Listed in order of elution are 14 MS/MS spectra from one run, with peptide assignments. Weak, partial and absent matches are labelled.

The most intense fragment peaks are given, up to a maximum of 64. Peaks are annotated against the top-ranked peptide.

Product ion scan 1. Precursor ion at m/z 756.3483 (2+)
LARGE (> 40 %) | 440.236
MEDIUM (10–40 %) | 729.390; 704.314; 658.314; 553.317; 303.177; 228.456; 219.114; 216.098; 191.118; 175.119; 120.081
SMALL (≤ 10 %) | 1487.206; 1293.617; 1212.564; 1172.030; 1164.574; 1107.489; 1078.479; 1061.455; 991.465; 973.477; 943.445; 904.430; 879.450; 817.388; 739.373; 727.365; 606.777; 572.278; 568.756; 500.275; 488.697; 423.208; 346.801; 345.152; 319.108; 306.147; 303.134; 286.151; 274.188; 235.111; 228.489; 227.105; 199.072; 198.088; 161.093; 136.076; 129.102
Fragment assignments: y1 175.119; y2 303.177; y3 440.236; y4 553.317; y5 704.314; y6 817.388; y7 904.430; y8 991.465; y9 1078.479; b2 219.114; b3 306.147; y2-NH3 286.151; y3-NH3 423.208; y9-NH3 1061.455; a2 191.118; internal SQ-H2O 198.088; internal SQ 216.098; Imm-F 120.081
Candidates, best first:
  AFSQSSSLC[+47.9847]IHQR (probable, 90%)
Calculated monoisotopic mass: 1510.6834 Da; Error: -0.9 ppm; Protein's organism: Homo sapiens; Precursor neutral mass: 1510.682 Da

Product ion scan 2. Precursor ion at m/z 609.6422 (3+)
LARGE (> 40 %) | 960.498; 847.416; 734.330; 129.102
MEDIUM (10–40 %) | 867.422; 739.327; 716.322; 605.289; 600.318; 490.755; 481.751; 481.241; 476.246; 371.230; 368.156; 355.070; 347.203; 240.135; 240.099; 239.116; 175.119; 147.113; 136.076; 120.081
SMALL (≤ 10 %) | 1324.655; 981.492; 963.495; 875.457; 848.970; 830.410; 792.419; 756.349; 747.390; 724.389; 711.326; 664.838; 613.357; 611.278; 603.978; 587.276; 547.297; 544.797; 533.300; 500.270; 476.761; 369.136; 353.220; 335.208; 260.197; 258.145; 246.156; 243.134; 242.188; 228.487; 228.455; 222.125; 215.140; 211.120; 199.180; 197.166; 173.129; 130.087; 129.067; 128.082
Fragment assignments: y1 175.119; y2 246.156; y3 347.203; y4 476.246; y5 605.289; y6 734.330; y7 847.416; y8 960.498; y9++ 544.797; y10++ 600.318; y11++ 664.838; b6 739.327; b7 867.422; b8++ 490.755; b9++ 547.297; y5-H2O 587.276; y6-H2O 716.322; b2-H2O 239.116; b2-NH3 240.099; b3-H2O 368.156; b3-NH3 369.136; b4-H2O 481.241; b8-H2O++ 481.751; a6 711.326; internal EI-CO 215.140; internal E[-18.0106]K-H2O 222.125; internal E[-18.0106]K 240.135; internal KL 242.188; internal EI 243.134; internal E[-18.0106]KL-H2O 335.208; internal E[-18.0106]KL 353.220
Candidates, best first:
  QQEIEE[-18.0106]KLIEEETAR (probable, 85%)
Calculated monoisotopic mass: 1825.9058 Da; Error: -0.5 ppm; Protein's organism: Homo sapiens; Precursor neutral mass: 1825.905 Da

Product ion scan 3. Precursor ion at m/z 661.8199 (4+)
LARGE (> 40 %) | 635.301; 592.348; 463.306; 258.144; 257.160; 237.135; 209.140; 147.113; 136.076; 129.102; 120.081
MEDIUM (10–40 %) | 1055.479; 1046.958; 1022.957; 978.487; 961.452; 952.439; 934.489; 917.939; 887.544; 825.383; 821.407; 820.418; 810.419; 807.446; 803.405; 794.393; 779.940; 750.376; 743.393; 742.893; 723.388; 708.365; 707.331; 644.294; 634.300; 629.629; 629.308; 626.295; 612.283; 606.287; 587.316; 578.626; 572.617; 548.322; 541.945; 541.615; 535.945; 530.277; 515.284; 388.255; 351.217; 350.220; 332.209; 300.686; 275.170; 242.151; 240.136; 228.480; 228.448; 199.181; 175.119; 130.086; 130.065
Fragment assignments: no assignments
Candidates, best first: no peptide assigned
Precursor neutral mass: 2643.250 Da

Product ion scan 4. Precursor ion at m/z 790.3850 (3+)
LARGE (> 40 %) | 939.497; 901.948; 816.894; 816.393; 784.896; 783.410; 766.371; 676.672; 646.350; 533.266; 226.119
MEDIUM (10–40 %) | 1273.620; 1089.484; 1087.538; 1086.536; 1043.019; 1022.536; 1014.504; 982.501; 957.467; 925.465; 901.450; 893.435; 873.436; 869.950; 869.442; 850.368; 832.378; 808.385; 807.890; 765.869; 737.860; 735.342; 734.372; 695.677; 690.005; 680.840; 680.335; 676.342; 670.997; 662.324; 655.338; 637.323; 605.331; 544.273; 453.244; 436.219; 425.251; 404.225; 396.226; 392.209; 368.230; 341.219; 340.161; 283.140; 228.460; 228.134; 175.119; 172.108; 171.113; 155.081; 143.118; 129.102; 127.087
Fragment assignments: y1 175.119; y6 680.335; y8 808.385; y10 1022.536; b16++ 816.894; b18++ 901.948; y6-H2O 662.324; b16-H2O++ 807.890; b18-NH3++ 893.435
Candidates, best first:
  DARKACGDSTLTQITAGLDPVGR and an aluminium ion in place of three protons (+23.958 Da), position not fixed by the fragments (outside chance, 35%)
Precursor neutral mass: 2368.133 Da

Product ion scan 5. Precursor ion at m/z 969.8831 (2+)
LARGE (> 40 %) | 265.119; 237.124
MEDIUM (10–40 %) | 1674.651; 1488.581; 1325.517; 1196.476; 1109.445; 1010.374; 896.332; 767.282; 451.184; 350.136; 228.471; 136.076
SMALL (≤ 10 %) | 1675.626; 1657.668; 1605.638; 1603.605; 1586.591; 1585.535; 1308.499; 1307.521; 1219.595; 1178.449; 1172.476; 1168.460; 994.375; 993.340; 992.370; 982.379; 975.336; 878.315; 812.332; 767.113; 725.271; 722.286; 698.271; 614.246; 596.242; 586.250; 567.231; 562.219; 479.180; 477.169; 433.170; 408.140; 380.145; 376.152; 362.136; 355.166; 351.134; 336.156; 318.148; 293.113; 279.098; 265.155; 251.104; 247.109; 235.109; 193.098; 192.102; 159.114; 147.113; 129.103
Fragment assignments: y1 147.113; y8 896.332; y9 1010.374; y10 1109.445; y11 1196.476; y12 1325.517; y13 1488.581; y14 1603.605; y15 1674.651; b2 265.119; b3 336.156; b4 451.184; b5 614.246; b10 1172.476; y1-H2O 129.103; y8-H2O 878.315; y9-H2O 992.370; y9-NH3 993.340; y12-NH3 1308.499; y14-NH3 1586.591; b2-H2O 247.109; b3-H2O 318.148; b4-H2O 433.170; b5-H2O 596.242; b6-H2O 725.271; a2 237.124; a5 586.250; internal YA 235.109; internal DY-CO 251.104; internal DY 279.098; internal YE 293.113; internal YAD 350.136; internal YES-H2O 362.136; internal YES 380.145; internal DYE 408.140; internal ADYE 479.180; Imm-Y 136.076
Candidates, best first:
  TYADYESVNECM[+15.9949]E[-18.0106]GVCK (favoured, 80%)
Precursor neutral mass: 1937.752 Da

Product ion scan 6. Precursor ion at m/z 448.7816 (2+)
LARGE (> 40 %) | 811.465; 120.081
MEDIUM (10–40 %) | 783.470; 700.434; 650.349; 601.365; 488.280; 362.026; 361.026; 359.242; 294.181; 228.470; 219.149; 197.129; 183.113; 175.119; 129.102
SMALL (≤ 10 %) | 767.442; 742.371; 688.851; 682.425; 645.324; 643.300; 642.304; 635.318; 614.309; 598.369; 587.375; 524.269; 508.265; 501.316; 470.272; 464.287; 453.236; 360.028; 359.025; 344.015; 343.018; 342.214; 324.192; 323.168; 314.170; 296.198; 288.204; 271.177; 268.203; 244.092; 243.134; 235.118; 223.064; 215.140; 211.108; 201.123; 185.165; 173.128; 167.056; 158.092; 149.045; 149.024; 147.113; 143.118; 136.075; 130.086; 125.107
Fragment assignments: y1 175.119; y2 288.204; y3 359.242; y4 488.280; y5 601.365; y6 700.434; y7 783.470; b2 197.129; b3 296.198; y1-NH3 158.092; y2-NH3 271.177; y3-NH3 342.214; y4-H2O 470.272; y6-H2O 682.425; a3 268.203; internal LEA 314.170
Candidates, best first:
  IT[-18.0106]VLEALR (probable, 90%)
Calculated monoisotopic mass: 895.5491 Da; Error: -0.5 ppm; Precursor neutral mass: 895.549 Da

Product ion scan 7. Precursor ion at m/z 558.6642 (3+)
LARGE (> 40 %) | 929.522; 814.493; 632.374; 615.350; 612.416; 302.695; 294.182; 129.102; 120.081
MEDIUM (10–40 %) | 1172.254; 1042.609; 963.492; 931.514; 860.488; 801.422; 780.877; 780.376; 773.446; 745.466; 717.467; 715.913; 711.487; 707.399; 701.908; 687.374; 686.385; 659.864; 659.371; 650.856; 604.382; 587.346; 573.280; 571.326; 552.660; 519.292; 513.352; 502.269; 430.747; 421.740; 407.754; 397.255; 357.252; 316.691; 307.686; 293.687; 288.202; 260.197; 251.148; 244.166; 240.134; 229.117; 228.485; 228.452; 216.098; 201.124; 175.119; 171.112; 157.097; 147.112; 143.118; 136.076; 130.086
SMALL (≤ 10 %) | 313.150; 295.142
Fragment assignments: y1 147.112; y2 244.166; y3 357.252; y4 513.352; y5 612.416; y6 711.487; y7 814.493; y7++ 407.754; y8 929.522; y9 1042.609; b4 519.292; b5 632.374; b5++ 316.691; b6 745.466; b7 860.488; b7++ 430.747; b8 963.492; b11++ 659.371; b12++ 715.913; y1-H2O 129.102; y1-NH3 130.086; b4-NH3 502.269; b4-H2O++ 251.148; b5-NH3 615.350; b5-H2O++ 307.686; b7-H2O++ 421.740; b11-NH3++ 650.856; b12-NH3++ 707.399; a5 604.382; a6 717.467; precursor-H2O+++ 552.660; internal GI-CO 143.118; internal GI 171.112; internal ID-CO 201.124; internal ID 229.117; Imm-Y 136.076
Candidates, best first:
  QYK[+42.0470]GIIDCVVRIPK (favoured, 80%)
Precursor neutral mass: 1672.971 Da

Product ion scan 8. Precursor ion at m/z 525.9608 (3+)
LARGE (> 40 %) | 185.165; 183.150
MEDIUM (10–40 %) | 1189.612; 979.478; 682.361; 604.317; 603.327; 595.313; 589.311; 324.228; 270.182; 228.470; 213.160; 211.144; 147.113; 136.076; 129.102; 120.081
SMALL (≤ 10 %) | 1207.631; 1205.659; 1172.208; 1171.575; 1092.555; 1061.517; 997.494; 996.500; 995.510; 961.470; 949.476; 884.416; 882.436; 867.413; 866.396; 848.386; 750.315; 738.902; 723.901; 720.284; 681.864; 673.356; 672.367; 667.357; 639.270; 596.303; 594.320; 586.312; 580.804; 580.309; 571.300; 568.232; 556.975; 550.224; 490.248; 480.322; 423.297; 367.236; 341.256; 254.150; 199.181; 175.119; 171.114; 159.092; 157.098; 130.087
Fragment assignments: y1 147.113; y8 884.416; y9 997.494; y11 1207.631; y11++ 604.317; y13++ 682.361; y14++ 738.902; b2 213.160; b3 270.182; y1-H2O 129.102; y1-NH3 130.087; y5-H2O 568.232; y6-H2O 639.270; y8-H2O 866.396; y9-H2O 979.478; y9-H2O++ 490.248; y10-H2O 1092.555; y11-H2O 1189.612; y11-H2O++ 595.313; y13-H2O++ 673.356; a2 185.165; internal GV 157.098; internal LG 171.114; internal PI-CO 183.150; internal PI 211.144; internal GVP 254.150; internal PII 324.228; internal LGVP 367.236; internal VPII 423.297
Candidates, best first:
  VLGVPIIVQASQAEK plus an aluminium ion in place of three protons (+23.958 Da), site not determined (probable, 90%)
Protein's organism: Homo sapiens; Precursor neutral mass: 1574.861 Da

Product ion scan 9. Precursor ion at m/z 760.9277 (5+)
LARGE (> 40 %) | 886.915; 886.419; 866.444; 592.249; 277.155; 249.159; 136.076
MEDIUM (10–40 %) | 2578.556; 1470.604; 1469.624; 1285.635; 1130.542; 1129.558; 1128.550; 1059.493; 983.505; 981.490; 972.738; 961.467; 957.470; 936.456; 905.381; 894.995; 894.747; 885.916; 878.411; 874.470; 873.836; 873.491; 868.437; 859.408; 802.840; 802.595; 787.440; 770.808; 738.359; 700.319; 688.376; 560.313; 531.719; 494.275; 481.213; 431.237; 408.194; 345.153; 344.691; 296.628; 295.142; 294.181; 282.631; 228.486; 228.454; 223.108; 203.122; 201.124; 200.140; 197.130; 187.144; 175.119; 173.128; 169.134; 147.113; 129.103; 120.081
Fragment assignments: y1 147.113; y2 294.181; y3 431.237; y15++ 885.916; y24+++ 972.738; b2 200.140; b5 592.249; b5++ 296.628; b6++ 345.153; y1-H2O 129.103; y2-NH3 277.155; b5-H3PO4 494.275; b7-H3PO4 688.376; b7-H3PO4++ 344.691; b8-H3PO4 787.440; Imm-F 120.081; Imm-Y 136.076
Candidates, best first:
  AKS[+79.9663]PQPPVEEEDEHFDDTVVCLDTYNCDLHFK (probable, 85%)
Calculated monoisotopic mass: 3799.6059 Da; Error: -1.0 ppm; Protein's organism: Homo sapiens; Precursor neutral mass: 3799.602 Da

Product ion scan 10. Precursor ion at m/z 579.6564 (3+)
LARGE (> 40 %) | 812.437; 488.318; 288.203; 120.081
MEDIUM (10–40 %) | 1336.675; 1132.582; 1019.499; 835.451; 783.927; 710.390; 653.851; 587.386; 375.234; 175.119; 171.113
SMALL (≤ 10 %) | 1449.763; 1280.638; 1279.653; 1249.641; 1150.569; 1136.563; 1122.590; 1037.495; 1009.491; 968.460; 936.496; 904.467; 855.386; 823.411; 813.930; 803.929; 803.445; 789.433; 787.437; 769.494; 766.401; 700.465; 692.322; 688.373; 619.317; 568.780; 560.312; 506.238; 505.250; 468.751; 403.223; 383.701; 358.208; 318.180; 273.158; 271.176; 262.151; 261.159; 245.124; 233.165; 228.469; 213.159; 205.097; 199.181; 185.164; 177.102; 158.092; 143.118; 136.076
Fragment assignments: y1 175.119; y2 288.203; y3 375.234; y4 488.318; y5 587.386; y6 700.465; b9 1037.495; b10 1150.569; b11 1249.641; b13 1449.763; y1-NH3 158.092; y2-NH3 271.176; y3-NH3 358.208; a9 1009.491; internal LV-CO 185.164; internal LV 213.159; Imm-F 120.081; Imm-Y 136.076
Candidates, best first:
  YALEFNLADLVISIR (secure, 99%)
Calculated monoisotopic mass: 1735.9509 Da; Error: -2.0 ppm; Protein's organism: Homo sapiens; Precursor neutral mass: 1735.947 Da; Specificity: one end was not made by the enzyme

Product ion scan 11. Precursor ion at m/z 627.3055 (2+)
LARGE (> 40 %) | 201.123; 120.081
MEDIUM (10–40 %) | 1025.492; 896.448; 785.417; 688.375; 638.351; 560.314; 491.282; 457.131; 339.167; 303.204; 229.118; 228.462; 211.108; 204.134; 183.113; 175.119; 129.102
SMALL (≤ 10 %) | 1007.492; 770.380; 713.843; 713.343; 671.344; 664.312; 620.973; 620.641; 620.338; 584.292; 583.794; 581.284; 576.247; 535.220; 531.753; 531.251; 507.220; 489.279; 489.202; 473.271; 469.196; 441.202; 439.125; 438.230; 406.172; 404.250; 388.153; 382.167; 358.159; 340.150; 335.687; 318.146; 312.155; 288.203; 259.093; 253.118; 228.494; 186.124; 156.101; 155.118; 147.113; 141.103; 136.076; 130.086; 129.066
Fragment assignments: y1 147.113; y2 204.134; y3 303.204; y4 404.250; y5 491.282; y6 638.351; y7 785.417; y8 896.448; y9 1025.492; b2 229.118; b3 358.159; b4 469.196; y1-H2O 129.102; y1-NH3 130.086; y2-H2O 186.124; y5-H2O 473.271; y6-H2O 620.338; y9-H2O 1007.492; b2-H2O 211.108; b3-H2O 340.150; a2 201.123; internal EE[-18.0106]F 388.153; internal EE[-18.0106]FF 535.220; Imm-F 120.081
Candidates, best first:
  DLEE[-18.0106]FFSTVGK (favoured, 80%)
  DLE[-18.0106]EFFSTVGK (outside chance, 10%)
Protein's organism: Homo sapiens; Precursor neutral mass: 1252.596 Da

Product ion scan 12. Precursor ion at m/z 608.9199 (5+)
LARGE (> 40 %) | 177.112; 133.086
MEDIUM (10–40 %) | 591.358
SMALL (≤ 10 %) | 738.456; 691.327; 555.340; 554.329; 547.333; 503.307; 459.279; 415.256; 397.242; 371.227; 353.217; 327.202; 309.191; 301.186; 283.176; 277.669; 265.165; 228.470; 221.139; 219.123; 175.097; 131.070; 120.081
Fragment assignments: y3 301.186; y6 554.329; y6++ 277.669; y8 738.456; y3-H2O 283.176; b13-H2O++ 691.327
Candidates, best first:
  QTSAILQQHYGGDIPASVAELVALPGVGPK plus an aluminium ion in place of three protons (+23.958 Da), site not determined (uncertain, 40%)
Precursor neutral mass: 3039.563 Da

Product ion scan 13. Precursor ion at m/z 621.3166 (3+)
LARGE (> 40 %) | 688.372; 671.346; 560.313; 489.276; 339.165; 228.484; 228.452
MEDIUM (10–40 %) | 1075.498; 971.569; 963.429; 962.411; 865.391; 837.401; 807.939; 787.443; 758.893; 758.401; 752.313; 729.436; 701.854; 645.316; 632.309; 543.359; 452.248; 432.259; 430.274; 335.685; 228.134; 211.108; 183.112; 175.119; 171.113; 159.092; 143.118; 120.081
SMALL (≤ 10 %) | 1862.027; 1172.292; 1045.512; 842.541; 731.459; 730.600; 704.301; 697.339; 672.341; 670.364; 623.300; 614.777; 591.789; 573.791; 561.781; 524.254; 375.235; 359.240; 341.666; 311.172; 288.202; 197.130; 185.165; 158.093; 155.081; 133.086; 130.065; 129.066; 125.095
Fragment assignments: y1 175.119; y3 359.240; y4 430.274; y5 543.359; y6 729.436; y8 971.569; b2 171.113; y1-NH3 158.093; y15-NH3++ 837.401; a2 143.118; Imm-W 159.092
Candidates, best first:
  AVECCPTSVELWLALAR via the M+1 peak (probable, 95%)
Calculated monoisotopic mass: 1859.9274 Da; Protein's organism: Homo sapiens; Precursor neutral mass: 1860.928 Da (M+1 peak)

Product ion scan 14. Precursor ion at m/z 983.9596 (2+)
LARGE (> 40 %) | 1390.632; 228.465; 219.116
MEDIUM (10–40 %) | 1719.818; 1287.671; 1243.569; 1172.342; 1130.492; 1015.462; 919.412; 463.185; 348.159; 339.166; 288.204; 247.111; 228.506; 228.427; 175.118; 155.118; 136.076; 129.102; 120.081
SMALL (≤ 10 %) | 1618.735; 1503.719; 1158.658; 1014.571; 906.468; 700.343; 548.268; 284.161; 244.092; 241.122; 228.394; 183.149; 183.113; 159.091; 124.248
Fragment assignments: y1 175.118; y5 700.343; y7 1015.462; y8 1130.492; y9 1243.569; y10 1390.632; y11 1503.719; y12 1618.735; y13 1719.818; b2 247.111; b3 348.159; b4 463.185; b2-CH4SO 183.113; b3-CH4SO 284.161; a2 219.116; Imm-F 120.081; Imm-Y 136.076; Imm-W 159.091
Candidates, best first:
  M[+15.9949]VTDIFLDWESYQFR via the M+1 peak (secure, 99%)
Calculated monoisotopic mass: 1964.8979 Da; Protein's organism: Homo sapiens; Precursor neutral mass: 1965.905 Da (M+1 peak)

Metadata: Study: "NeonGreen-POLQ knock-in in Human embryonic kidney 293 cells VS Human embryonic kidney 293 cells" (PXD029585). Source organism: Homo sapiens. Recorded for this sample: strain: HEK-293T; material: nuclear extract; extract: mNeonGreen-Trap immunoprecipitation. The digest was prepared with trypsin. Which instrument and fragmentation? Orbitrap Exploris 480 and HCD.